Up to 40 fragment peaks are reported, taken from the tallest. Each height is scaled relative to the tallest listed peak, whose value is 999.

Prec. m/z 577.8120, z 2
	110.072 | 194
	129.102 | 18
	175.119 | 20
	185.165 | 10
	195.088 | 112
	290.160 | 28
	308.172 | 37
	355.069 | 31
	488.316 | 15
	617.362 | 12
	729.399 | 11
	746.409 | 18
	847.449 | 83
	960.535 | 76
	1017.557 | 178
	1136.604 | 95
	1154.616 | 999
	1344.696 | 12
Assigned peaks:
mz,ion
1154.616,prec
110.072,imm(H)
1017.557,y(9)
195.088,b(2)
847.449,y(7)
960.535,y(8)
308.172,b(3)
290.160,b(3)-H2O
175.119,y(1)
746.409,y(6)
488.316,y(4)
617.362,y(5)
Candidate sequences: {"HGLTEELLSR": 0.99}
PTMs: none; Calculated mass: 1153.6091 Da; Precursor mass error: +0.3 ppm; Explained intensity: 91%; Bond coverage: 7 of 9; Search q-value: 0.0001; From protein: E3 ubiquitin-protein ligase HECTD1 (HECTD1, Q9ULT8); Organism: Homo sapiens; Neutral mass: 1153.609 Da

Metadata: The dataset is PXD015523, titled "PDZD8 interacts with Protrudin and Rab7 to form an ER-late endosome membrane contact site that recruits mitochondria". organism=Homo sapiens. Recorded for this sample: strain: HCT116; material: cells; treatment: DSP crosslinking; extract: immunoprecipitation, on-bead tryptic digest. Enzymatic digestion was performed using trypsin. Spectra were acquired on Q Exactive Plus. Processing: isotope clusters collapsed and converted to charge 1; other peaks left as measured.